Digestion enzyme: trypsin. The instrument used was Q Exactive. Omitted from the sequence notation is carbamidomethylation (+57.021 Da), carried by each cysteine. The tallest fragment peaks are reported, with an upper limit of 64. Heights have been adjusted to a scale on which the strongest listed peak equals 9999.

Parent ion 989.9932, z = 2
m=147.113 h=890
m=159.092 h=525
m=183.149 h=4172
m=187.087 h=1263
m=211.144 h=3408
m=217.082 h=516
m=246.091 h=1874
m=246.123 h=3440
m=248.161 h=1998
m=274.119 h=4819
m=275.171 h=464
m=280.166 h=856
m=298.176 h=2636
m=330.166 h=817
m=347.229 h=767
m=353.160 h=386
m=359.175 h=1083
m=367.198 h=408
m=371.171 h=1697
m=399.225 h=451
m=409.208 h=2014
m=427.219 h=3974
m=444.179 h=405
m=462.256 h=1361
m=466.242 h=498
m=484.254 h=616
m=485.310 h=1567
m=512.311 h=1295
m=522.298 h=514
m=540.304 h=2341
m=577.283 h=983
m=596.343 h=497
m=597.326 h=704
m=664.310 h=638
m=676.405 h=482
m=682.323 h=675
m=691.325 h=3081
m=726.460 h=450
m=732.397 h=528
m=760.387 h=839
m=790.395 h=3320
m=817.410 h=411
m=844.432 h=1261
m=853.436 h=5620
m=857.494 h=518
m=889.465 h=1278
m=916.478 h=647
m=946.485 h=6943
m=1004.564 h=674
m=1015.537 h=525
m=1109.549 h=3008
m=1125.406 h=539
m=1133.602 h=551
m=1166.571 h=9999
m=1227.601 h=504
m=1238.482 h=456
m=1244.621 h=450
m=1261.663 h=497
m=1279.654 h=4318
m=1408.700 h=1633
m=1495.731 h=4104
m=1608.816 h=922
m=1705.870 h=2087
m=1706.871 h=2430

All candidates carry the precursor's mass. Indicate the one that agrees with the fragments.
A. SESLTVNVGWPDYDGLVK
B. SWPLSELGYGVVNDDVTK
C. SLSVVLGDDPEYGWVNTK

B, peptide SWPLSELGYGVVNDDVTK. Looking at matched b and y ions, we get 3 for A, 20 for B and 3 for C.

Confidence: high, 99%
Matched peaks: 147.113 [y1]; 159.092 [imm. W]; 183.149 [int PL-CO]; 211.144 [int PL]; 217.082 [int SE]; 246.123 [a2]; 248.161 [y2]; 274.119 [b2]; 280.166 [int PLS-H2O]; 298.176 [int PLS]; 330.166 [int LSE]; 347.229 [y3]; 353.160 [b3-H2O]; 371.171 [b3]; 427.219 [int PLSE]; 444.179 [int VNDD]; 462.256 [y4]; 466.242 [b4-H2O]; 484.254 [b4]; 540.304 [int PLSEL]; 577.283 [y5]; 597.326 [int PLSELG]; 682.323 [b6-H2O]; 691.325 [y6]; 790.395 [y7]; 844.432 [y16-H2O 2+]; 853.436 [y16 2+]; 889.465 [y8]; 946.485 [y9]; 1109.549 [y10]; 1166.571 [y11]; 1279.654 [y12]; 1408.700 [y13]; 1495.731 [y14]; 1608.816 [y15]; 1705.870 [y16]; 1706.871 [y16 13C]